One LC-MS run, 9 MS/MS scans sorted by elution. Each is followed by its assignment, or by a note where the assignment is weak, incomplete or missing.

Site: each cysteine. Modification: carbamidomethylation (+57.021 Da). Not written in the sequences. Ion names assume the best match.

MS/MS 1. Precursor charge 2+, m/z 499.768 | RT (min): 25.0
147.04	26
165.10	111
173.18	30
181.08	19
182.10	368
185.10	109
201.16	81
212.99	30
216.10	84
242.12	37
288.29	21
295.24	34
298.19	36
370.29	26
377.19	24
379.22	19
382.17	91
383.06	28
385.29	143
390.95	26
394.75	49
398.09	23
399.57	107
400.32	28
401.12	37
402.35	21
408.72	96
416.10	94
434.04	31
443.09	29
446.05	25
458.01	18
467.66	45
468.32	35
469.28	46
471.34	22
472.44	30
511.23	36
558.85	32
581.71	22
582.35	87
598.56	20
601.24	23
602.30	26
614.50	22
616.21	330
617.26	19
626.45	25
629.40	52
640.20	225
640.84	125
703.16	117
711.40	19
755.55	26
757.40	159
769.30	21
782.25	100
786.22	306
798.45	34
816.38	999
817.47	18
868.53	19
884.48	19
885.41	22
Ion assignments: 288.29: y2, 385.29: y3, 629.40: y5, 757.40: y6, 885.41: y7, 242.12: b2, 370.29: b3, 711.40: b6
Candidate peptides:
* LQQEDPLR	50%
Measured neutral mass: 997.521 Da

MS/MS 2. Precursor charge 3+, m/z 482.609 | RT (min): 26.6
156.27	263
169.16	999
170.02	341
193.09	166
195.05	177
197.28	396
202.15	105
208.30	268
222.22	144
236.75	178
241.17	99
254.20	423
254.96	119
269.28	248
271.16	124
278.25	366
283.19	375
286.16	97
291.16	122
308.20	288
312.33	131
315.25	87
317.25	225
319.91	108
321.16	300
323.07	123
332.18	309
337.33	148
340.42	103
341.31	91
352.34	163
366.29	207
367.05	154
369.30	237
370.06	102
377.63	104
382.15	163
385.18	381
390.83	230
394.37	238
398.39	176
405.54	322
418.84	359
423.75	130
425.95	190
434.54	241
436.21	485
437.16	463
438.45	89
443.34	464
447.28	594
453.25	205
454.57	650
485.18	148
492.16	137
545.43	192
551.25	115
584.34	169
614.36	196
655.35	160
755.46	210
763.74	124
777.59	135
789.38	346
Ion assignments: none made
Candidate peptides: no reliable match
Measured neutral mass: 1444.805 Da

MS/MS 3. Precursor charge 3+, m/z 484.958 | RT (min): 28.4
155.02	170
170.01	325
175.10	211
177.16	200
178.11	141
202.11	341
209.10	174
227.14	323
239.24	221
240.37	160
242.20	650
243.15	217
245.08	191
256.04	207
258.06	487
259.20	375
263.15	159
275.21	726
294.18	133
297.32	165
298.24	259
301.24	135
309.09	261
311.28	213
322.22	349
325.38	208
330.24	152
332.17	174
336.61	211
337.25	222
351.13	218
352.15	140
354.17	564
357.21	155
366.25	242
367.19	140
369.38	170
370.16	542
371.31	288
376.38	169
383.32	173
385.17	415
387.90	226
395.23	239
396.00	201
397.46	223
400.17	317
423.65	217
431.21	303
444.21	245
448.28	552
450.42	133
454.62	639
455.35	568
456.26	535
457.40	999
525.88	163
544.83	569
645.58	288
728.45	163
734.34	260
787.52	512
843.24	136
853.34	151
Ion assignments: none made
Candidate peptides: unassigned
Measured neutral mass: 1451.852 Da

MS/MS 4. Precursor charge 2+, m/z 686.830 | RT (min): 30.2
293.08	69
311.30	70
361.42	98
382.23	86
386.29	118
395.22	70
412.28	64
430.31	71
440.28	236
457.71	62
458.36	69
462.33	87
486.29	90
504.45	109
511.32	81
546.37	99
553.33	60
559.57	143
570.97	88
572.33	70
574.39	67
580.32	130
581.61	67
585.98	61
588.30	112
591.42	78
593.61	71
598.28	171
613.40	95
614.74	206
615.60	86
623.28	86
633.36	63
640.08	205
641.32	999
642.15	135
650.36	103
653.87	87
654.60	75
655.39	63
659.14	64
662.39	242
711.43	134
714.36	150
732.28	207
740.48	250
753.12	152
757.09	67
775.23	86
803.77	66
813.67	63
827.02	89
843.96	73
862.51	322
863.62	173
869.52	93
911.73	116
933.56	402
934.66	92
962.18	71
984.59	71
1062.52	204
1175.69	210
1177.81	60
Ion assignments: 386.29: y3, 641.32: y6, 740.48: y7, 869.52: y8, 984.59: y9, 504.45: b5, 633.36: b6, 732.28: b7, 486.29: b5-H2O, 714.36: b7-H2O, 642.15: y6 isotope
Candidate peptides:
* SGPFDEVPASPNR	95%
Formula: C59H89N17O21 | Cleavages seen: 5 of 12 | From protein: Homogentisate 1,2-dioxygenase (hmgA, Q1D8L9) | Residues: 89-101 | Measured neutral mass: 1371.645 Da

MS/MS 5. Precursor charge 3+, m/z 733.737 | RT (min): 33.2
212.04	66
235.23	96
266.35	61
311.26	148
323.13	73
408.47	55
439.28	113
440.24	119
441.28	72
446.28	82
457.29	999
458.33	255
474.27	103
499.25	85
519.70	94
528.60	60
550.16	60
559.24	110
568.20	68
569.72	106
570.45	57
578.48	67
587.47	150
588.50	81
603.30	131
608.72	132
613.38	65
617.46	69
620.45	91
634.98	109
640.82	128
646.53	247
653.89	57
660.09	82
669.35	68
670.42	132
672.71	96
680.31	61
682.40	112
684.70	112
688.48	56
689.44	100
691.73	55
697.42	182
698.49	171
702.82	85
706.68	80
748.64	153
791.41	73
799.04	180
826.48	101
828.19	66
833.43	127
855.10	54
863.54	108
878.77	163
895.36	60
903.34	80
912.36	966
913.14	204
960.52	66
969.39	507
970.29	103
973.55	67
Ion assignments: 446.28: y4, 528.60: y10^2+, 684.70: y13^2+, 748.64: y15^2+, 799.04: y16^2+, 863.54: y17^2+, 912.36: y18^2+, 646.53: y19^3+, 474.27: b4, 603.30: b5, 903.34: b9, 791.41: b15^2+, 697.42: y7-H2O, 235.23: a2, 608.72: b12^2+ or y18^3+, 969.39: y19^2+ or b19^2+
Candidate peptides:
* YVNPETGAAQLALRPATLASR	98%
Formula: C96H159N29O30 | Cleavages seen: 10 of 20 | Measured neutral mass: 2198.189 Da

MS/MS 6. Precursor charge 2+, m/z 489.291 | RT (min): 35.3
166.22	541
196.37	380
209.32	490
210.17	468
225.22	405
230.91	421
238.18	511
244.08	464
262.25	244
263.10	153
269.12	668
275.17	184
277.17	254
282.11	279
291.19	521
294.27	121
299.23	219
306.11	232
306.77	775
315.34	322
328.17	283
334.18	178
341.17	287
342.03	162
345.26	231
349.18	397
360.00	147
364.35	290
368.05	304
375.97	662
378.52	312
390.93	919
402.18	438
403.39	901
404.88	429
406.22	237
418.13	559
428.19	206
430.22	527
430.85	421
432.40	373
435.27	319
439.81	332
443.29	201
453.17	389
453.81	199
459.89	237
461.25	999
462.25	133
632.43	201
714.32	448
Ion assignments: none made
Candidate peptides: unassigned
Measured neutral mass: 976.567 Da

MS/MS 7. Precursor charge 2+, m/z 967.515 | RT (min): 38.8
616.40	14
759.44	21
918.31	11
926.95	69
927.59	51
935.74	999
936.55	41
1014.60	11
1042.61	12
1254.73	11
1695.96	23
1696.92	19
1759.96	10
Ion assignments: 616.40: y5, 759.44: b6, 1042.61: b9
Candidate peptides:
* RQVFVEAVIM(ox)EVNLDR	90%
Formula: C84H140N24O26S | Cleavages seen: 3 of 15 | From protein: General secretion pathway protein D (gspD, Q1D9E0) | Residues: 432-447 | Measured neutral mass: 1933.015 Da

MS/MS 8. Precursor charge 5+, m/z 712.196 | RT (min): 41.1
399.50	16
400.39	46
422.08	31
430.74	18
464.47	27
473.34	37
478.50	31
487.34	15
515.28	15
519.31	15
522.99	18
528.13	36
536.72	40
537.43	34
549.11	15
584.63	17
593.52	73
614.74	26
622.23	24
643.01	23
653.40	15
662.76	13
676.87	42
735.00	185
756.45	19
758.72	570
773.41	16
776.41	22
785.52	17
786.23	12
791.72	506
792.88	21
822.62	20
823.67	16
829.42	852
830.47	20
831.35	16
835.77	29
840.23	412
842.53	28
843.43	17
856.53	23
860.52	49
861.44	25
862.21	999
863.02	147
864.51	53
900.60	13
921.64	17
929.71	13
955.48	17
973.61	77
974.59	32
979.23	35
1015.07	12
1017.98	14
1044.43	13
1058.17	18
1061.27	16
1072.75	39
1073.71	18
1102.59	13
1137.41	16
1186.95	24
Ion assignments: 400.39: y3, 840.23: y14^2+, 979.23: y16^2+, 735.00: y19^3+, 758.72: y20^3+, 1186.95: y21^2+, 791.72: y21^3+, 829.42: y22^3+, 862.21: y23^3+, 860.52: b9, 973.61: b10, 1072.75: b11, 593.52: b12^2+, 643.01: b13^2+, 842.53: b9-H2O, 843.43: b9-H2O isotope, 861.44: b9 isotope, 974.59: b10 isotope, 1073.71: b11 isotope
Candidate peptides:
* ISADKGSNSLVIVASSADYKNIVQVIQQLDKPR	99%
Formula: C155H262N44O51 | Cleavages seen: 9 of 32 | From protein: General secretion pathway protein D (gspD, Q1D9E0) | Residues: 399-431 | Measured neutral mass: 3555.944 Da

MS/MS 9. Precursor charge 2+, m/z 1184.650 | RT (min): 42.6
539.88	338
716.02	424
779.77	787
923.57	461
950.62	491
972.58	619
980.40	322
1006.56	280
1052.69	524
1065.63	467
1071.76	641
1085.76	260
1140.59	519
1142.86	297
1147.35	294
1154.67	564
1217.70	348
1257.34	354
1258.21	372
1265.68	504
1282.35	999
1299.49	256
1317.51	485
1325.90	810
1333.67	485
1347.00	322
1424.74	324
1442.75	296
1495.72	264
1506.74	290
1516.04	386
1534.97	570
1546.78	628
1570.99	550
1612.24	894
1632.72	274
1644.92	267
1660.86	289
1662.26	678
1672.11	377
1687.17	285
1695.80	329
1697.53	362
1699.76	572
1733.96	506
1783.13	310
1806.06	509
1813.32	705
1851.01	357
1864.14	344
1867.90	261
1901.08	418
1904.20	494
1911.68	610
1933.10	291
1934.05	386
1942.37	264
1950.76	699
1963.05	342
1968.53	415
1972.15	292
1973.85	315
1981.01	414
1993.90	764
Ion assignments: none made
Candidate peptides: none found
Measured neutral mass: 2367.285 Da

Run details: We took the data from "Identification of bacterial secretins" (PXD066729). Sample details: organism: Myxococcus xanthus; strain: DK1622; material: cell envelope. The peptides come from proteins digested with trypsin. Fragmentation by CID; spectra measured on LTQ Orbitrap Elite. MS2 resolution: low (0.5 m/z tolerance).